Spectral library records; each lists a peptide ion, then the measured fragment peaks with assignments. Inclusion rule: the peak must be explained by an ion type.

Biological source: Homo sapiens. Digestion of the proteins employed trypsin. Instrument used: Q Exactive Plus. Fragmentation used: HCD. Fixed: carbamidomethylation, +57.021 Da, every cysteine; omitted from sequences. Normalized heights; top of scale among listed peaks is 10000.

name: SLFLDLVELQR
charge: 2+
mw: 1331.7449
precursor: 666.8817
mz: [102.055,120.081,173.128,175.119,183.114,201.123,233.165,261.159,303.173,348.192,376.188,558.292,644.372,757.452,872.483,985.573]
intensity: [456,10000,5156,820,396,4846,1621,533,566,1461,704,405,1509,1957,5356,3000]
label: ["immonium E","immonium F","a2","y1","b2-H2O","b2","internal LF-CO","internal LF","y2","b3","internal FLD","b5-H2O","y5","y6","y7","y8"]
Confidence: 99%

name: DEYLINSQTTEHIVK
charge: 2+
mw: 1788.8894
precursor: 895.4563
mz: [102.055,110.072,129.103,130.087,136.076,147.113,217.081,223.155,228.135,245.077,249.161,251.149,277.154,408.139,496.324,521.223,625.364,634.315,773.414,1042.555,1139.564,1156.595,1252.650,1269.687,1382.752]
intensity: [381,406,1259,407,5835,1797,1270,387,483,6641,406,426,422,10000,1270,3696,389,540,564,1598,1342,5254,516,2690,548]
label: ["immonium E","immonium H","y1-H2O","y1-NH3","immonium Y","y1","a2","internal HI-CO","internal IN","b2","internal YL-CO","internal HI","internal YL","b3","y4","b4","y5","b5","y13(2+)","y9","y10-NH3","y10","y11-NH3","y11","y12"]
Confidence: 99%

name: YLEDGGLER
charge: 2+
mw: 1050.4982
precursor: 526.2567
mz: [102.056,112.088,136.076,157.109,158.093,175.119,215.139,243.133,249.160,277.154,287.135,304.161,417.246,474.268,531.289,628.307,629.291,646.315,757.348,775.357,888.440]
intensity: [282,113,10000,121,182,1320,545,307,7036,1337,131,406,171,311,3391,132,182,2961,999,6367,1312]
label: ["immonium E","immonium R-NH3","immonium Y","y1-H2O","y1-NH3","y1","internal LE-CO","internal LE","a2","b2","y2-NH3","y2","y3","y4","y5","y6-H2O","y6-NH3","y6","y7-H2O","y7","y8"]
Confidence: 99%

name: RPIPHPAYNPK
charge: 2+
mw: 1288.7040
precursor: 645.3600
mz: [110.072,129.102,130.086,147.113,226.155,244.166,367.242,385.226,523.777,601.359,1046.537]
intensity: [977,6674,1085,4457,1697,10000,765,802,3147,1602,3470]
label: ["immonium H","y1-H2O","y1-NH3","y1","y2-H2O","y2","b3","b7(2+)","b9(2+)","b5","b9"]
Confidence: 99%

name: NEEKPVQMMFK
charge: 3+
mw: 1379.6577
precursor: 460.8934
mz: [101.071,102.055,104.053,120.081,129.102,130.086,147.113,216.097,294.181,325.186,425.222,456.227,504.772,556.262,667.299,684.317,783.387,880.440]
intensity: [2105,2561,1625,6660,10000,2747,4646,1099,3335,1200,1478,512,469,2984,2038,1136,463,2370]
label: ["immonium Q","immonium E","immonium M","immonium F","y1-H2O","y1-NH3","y1","a2","y2","internal PVQ","y3","internal PVQM","y8(2+)","y4","y5-NH3","y5","y6","y7"]
Confidence: 99%

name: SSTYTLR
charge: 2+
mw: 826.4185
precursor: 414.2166
mz: [112.088,136.076,147.076,157.060,158.092,175.071,175.119,258.108,288.203,318.179,389.251,552.315,653.361,740.392]
intensity: [941,3124,3917,496,560,1481,10000,520,538,1229,5277,5288,5684,1170]
label: ["immonium R-NH3","immonium Y","a2","b2-H2O","y1-NH3","b2","y1","b3-H2O","y2","y5-H2O(2+)","y3","y4","y5","y6"]
Confidence: 98%